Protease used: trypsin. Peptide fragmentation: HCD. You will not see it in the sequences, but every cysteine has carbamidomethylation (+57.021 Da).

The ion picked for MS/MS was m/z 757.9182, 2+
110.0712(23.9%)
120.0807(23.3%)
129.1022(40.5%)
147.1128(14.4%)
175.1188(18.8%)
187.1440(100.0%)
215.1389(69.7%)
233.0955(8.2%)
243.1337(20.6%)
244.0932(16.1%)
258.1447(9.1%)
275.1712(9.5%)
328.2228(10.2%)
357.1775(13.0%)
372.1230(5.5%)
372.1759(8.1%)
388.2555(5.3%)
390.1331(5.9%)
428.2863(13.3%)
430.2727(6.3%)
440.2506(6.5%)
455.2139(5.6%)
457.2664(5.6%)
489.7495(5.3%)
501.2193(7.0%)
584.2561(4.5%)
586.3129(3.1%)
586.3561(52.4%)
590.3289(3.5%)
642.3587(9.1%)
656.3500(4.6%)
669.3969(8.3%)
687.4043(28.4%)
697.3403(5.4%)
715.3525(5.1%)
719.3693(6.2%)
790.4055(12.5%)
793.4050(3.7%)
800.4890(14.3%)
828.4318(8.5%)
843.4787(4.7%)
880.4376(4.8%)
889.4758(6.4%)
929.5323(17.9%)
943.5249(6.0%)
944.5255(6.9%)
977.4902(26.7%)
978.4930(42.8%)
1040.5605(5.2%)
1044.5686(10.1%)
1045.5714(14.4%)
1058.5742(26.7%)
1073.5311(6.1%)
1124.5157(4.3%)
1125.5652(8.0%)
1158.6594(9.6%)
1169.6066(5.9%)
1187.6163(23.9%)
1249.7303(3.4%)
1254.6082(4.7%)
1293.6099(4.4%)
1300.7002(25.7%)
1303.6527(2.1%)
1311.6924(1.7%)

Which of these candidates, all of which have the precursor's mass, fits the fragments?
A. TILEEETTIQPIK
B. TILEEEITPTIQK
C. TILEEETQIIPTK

Answer: B

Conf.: near certain
Fragment annotation:
y1 +K: 147.1128
y2 +Q: 275.1712
y3 +I: 388.2555
y5 +PT: 586.3561
y6 +T: 687.4043
y7 +I: 800.4890
y8 +E: 929.5323
y9 +E: 1058.5742
y10 +E: 1187.6163
y11 +L: 1300.7002
b2 +TI: 215.1389
b3 +L: 328.2228
b4 +E: 457.2664
b5 +E: 586.3129
b6 +E: 715.3525
b7 +I: 828.4318
y1-H2O: 129.1022
y2-NH3: 258.1447
y6-H2O: 669.3969
y9-H2O: 1040.5605
y10-H2O: 1169.6066
b6-H2O: 697.3403
a2: 187.1440
int(LE): 243.1337
int(LEE): 372.1759
int(PTIQ): 440.2506
int(LEEE): 501.2193